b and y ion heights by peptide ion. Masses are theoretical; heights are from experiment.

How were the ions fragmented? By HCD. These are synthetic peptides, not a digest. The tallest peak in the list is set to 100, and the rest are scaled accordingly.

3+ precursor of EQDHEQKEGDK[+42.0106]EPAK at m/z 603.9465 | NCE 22
147.113 10 y1
258.108 27 b2
315.203 53 y3
373.135 8 b3
448.199 29 b7 2+
458.225 9 y8 2+
512.720 57 b8 2+
522.272 16 y9 2+
541.231 10 b9 2+
586.301 74 y10 2+
598.744 98 b10 2+
614.351 58 y5
639.237 40 b5
650.823 11 y11 2+
719.352 60 y12 2+
748.318 48 b12 2+
767.295 11 b6
776.866 100 y13 2+
786.399 72 y7
832.363 57 b14 2+
915.442 40 y8

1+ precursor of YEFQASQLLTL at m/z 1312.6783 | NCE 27
233.150 3 y2
293.113 20 b2
346.234 2 y3
440.182 12 b3
459.318 1 y4
568.240 24 b4
587.376 5 y5
639.277 47 b5
674.408 2 y6
726.309 20 b6
745.445 2 y7
854.368 45 b7
873.504 3 y8
967.452 100 b8
1020.572 2 y9
1080.536 38 b9
1181.584 14 b10

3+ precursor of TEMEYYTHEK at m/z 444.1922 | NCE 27
147.113 16 y1
207.111 3 y3 2+
231.098 79 b2
257.635 5 y4 2+
276.155 14 y2
339.166 10 y5 2+
362.138 5 b3
413.214 36 y3
420.698 19 y6 2+
485.219 14 y7 2+
491.181 10 b4
514.262 63 y4
550.740 56 y8 2+
615.261 8 y9 2+
654.244 3 b5
677.325 66 y5
840.389 100 y6
969.431 46 y7
1100.472 2 y8

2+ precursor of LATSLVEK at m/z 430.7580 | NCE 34
147.113 34 y1
185.128 67 b2
276.155 71 y2
286.176 4 b3
338.697 1 y6 2+
373.208 16 b4
375.224 67 y3
488.308 30 y4
575.340 37 y5
676.388 100 y6
747.425 65 y7

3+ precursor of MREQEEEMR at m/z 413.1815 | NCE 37
175.119 79 y1
288.149 25 b2
306.159 100 y2
417.191 46 b3
435.202 42 y3
545.250 29 b4
564.245 26 y4
674.293 10 b5
693.287 13 y5

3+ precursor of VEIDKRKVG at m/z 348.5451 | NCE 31
175.108 10 y2
229.118 29 b2
294.203 100 y5 2+
303.203 7 y3
351.716 38 y6 2+
408.259 81 y7 2+
435.264 11 b7 2+
459.304 18 y4
472.780 81 y8 2+
587.399 44 y5
702.426 81 y6
815.510 3 y7

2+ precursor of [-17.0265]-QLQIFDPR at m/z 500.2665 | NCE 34
175.119 5 y1
225.123 9 b2
272.172 100 y2
353.182 41 b3
387.199 2 y3
466.266 2 b4
534.267 9 y4
647.351 8 y5

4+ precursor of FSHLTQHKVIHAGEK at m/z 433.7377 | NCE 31
147.113 45 y1
167.092 5 y3 2+
202.611 4 y4 2+
235.108 21 b2
271.140 21 y5 2+
276.155 8 y2
327.682 6 y6 2+
333.177 42 y3
340.198 20 y9 3+
372.167 24 b3
377.216 19 y7 2+
404.214 100 y4
416.567 19 y11 3+
426.212 5 b7 2+
441.264 31 y8 2+
443.579 15 b11 3+
454.261 28 y12 3+
467.258 4 b12 3+
485.251 10 b4
486.265 18 b13 3+
490.259 10 b8 2+
499.948 63 y13 3+
509.793 23 y9 2+
528.958 47 y14 3+
539.793 5 b9 2+
541.273 43 y5
573.823 5 y10 2+
586.298 5 b5
596.335 2 b10 2+
624.346 25 y11 2+
654.357 38 y6
664.865 4 b11 2+
680.888 36 y12 2+
714.357 6 b6
728.894 2 b13 2+
753.425 49 y7
851.416 2 b7
881.520 12 y8
1018.579 3 y9

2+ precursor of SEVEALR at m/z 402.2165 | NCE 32
175.119 23 y1
217.082 53 b2
288.203 6 y2
294.179 2 y5 2+
316.150 2 b3
359.240 37 y3
488.283 63 y4
587.351 100 y5
716.394 4 y6

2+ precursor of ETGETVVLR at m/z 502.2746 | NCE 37
175.119 90 y1
231.098 6 b2
288.119 13 b3
288.203 35 y2
294.197 2 y5 2+
387.271 70 y3
486.340 50 y4
587.388 100 y5
716.430 17 y6
773.452 88 y7
829.430 6 b8
874.499 10 y8

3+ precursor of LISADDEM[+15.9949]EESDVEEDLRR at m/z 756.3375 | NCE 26
175.119 2 y1
227.175 9 b2
314.207 2 b3
444.304 1 y3
688.818 1 y11 2+
744.341 2 b7
762.336 3 y12 2+
826.857 6 y13 2+
884.371 10 y14 2+
916.485 2 y7
941.884 16 y15 2+
977.403 10 y16 2+
1020.919 100 y17 2+
1077.461 6 y18 2+

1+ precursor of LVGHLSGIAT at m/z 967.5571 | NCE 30
407.240 100 b4
520.324 96 b5
561.324 7 y6
607.356 35 b6
664.378 69 b7
698.383 14 y7
755.405 20 y8
777.462 84 b8
848.499 58 b9
854.473 4 y9

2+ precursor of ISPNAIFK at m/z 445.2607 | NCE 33
147.113 26 y1
201.123 44 b2
294.181 45 y2
345.203 75 y6 2+
388.719 4 y7 2+
407.265 22 y3
478.302 31 y4
483.256 15 b5
592.345 46 y5
689.398 100 y6
776.430 46 y7